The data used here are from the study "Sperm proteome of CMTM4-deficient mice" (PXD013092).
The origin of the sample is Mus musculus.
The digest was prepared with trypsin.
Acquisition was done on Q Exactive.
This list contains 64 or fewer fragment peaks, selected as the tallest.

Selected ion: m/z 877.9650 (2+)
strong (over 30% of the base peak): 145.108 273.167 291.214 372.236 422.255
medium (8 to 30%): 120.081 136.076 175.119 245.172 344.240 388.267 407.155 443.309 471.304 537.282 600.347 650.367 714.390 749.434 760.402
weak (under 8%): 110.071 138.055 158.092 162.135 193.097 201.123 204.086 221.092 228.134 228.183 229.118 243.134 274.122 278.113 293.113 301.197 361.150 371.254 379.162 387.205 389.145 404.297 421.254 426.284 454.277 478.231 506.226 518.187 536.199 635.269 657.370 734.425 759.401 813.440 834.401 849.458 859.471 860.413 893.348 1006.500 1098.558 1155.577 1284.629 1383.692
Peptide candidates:
1. (itraq4)-QVVEGGYEVLN(deam)MK(itraq4) (confidence 0.99)
Modifications: an iTRAQ 4-plex tag on the N-terminus, deamidation on N11 and an iTRAQ 4-plex tag on K13
Elemental formula: C72[13C]6H127N17[15N]2O24S
Monoisotopic mass: 1753.9164 Da
Mass error: -0.5 ppm
Bonds covered: 11 of 12
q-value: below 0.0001
Protein match: L-lactate dehydrogenase C chain (Ldhc, P00342)
Position in protein: 233-245
Order not shown by the fragments: Y7-E8
Identified fragments: 422.26 -> y2 | 273.17 -> b1 | 291.21 -> y1 | 372.24 -> b2 | 145.11 -> cleaved tag | 471.30 -> b3 | 714.39 -> b6 | 537.28 -> y3 | 650.37 -> y4 | 136.08 -> imm(Y) | 245.17 -> a1 | 600.35 -> b4 | 344.24 -> a2 | 407.16 -> internal EGGY | 443.31 -> a3 | 749.43 -> y5 | 1155.58 -> y9 | 1006.50 -> b8 | 293.11 -> internal YE | 657.37 -> b5 | 278.11 -> internal GGY | 1284.63 -> y10 | 229.12 -> internal VE | 193.10 -> internal GY-CO | 454.28 -> b3-NH3 | 201.12 -> internal VE-CO | 1098.56 -> y8 | 221.09 -> internal GY | 1383.69 -> y11